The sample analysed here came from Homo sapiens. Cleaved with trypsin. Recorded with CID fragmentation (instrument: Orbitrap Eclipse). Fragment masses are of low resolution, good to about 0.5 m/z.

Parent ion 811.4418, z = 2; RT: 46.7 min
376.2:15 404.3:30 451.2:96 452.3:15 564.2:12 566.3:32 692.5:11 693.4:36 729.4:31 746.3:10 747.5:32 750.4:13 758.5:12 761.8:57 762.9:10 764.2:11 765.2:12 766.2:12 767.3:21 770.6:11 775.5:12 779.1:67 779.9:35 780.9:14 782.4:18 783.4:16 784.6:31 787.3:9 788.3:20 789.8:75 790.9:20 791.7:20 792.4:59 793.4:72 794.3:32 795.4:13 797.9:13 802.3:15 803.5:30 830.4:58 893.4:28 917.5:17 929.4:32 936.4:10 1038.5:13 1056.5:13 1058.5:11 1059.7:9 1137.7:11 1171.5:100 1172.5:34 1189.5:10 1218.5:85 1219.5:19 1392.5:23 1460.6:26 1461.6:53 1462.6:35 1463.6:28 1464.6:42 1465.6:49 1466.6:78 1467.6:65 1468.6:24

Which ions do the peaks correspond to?
  451.2 y1 +K(tmtpro)
  566.3 y2 +D
  729.4 y3 +Y
  830.4 y4 +T
  929.4 y5 +V
  1058.5 y6 +E
  1218.5 y7 +C(cam)
  404.3 b1 +(tmtpro)-V
  564.2 b2 +C(cam)
  693.4 b3 +E
  792.4 b4 +V
  893.4 b5 +T
  1056.5 b6 +Y
  1171.5 b7 +D
  1038.5 b6-18
  376.2 a1
  802.3 precursor-18^2
  452.3 y1+i
  1172.5 b7+i
  1219.5 y7+i

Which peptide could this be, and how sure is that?
(tmtpro)-VC(cam)EVTYDK(tmtpro)
Certainty: 99%

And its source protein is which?
Protein tyrosine phosphatase type IVA 3 (PTP4A3, O75365), residues 48 to 55.

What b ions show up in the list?
b1, b2, b3, b4, b5, b6 and b7.